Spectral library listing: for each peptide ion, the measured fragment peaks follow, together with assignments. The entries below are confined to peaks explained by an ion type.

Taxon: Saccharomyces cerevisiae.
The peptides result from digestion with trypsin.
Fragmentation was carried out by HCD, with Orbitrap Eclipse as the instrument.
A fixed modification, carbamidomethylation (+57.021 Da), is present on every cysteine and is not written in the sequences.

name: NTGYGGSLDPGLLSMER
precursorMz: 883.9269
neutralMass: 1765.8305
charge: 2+
m/z & Abundance & ion \\
158.093 & 0.05 & y1-NH3 \\
175.120 & 0.37 & y1 \\
198.088 & 0.05 & b2-H2O \\
216.099 & 0.24 & b2 \\
255.110 & 0.05 & b3-H2O \\
258.145 & 0.05 & internal GSL \\
273.121 & 0.10 & b3 \\
284.199 & 0.17 & internal GLL \\
373.176 & 0.07 & internal GSLD \\
522.236 & 0.09 & y4 \\
635.324 & 0.07 & y5 \\
902.480 & 1.00 & y8 \\
1017.510 & 0.18 & y9 \\
1130.585 & 0.07 & y10 \\
1217.624 & 0.04 & y11 \\
1274.650 & 0.10 & y12 \\
1331.668 & 0.22 & y13 \\
1551.766 & 0.09 & y15 \\
END
Confidence in the match: very high, 99%

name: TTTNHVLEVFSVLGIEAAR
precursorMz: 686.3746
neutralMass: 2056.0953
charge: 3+
m/z & Abundance & ion \\
175.119 & 0.13 & y1 \\
286.141 & 0.08 & b3-H2O \\
446.237 & 0.09 & y4 \\
498.261 & 0.12 & b9²⁺ \\
559.322 & 0.13 & y5 \\
616.342 & 1.00 & y6 \\
654.323 & 0.11 & b6 \\
729.427 & 0.48 & y7 \\
896.449 & 0.22 & b8 \\
915.530 & 0.11 & y9 \\
995.518 & 0.30 & b9 \\
1211.608 & 0.23 & b11-H2O \\
END
Confidence in the match: very high, 99%

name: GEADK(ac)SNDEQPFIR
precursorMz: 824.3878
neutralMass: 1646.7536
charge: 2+
m/z & Abundance & ion \\
159.077 & 0.12 & a2 \\
175.120 & 0.26 & y1 \\
187.072 & 0.19 & b2 \\
258.110 & 0.07 & b3 \\
258.146 & 0.20 & internal K(ac)S \\
286.141 & 0.11 & internal DK(ac) \\
288.204 & 0.11 & y2 \\
357.178 & 0.13 & internal ADK(ac) \\
373.136 & 0.06 & b4 \\
435.273 & 0.05 & y3 \\
532.326 & 1.00 & y4 \\
543.243 & 0.09 & b5 \\
660.383 & 0.26 & y5 \\
771.412 & 0.06 & y6-H2O \\
789.426 & 0.31 & y6 \\
904.454 & 0.23 & y7 \\
1018.497 & 0.42 & y8 \\
1087.519 & 0.06 & y9-H2O \\
1105.528 & 0.93 & y9 \\
1275.628 & 0.18 & y10 \\
1390.657 & 0.13 & y11 \\
END
Confidence in the match: very high, 99%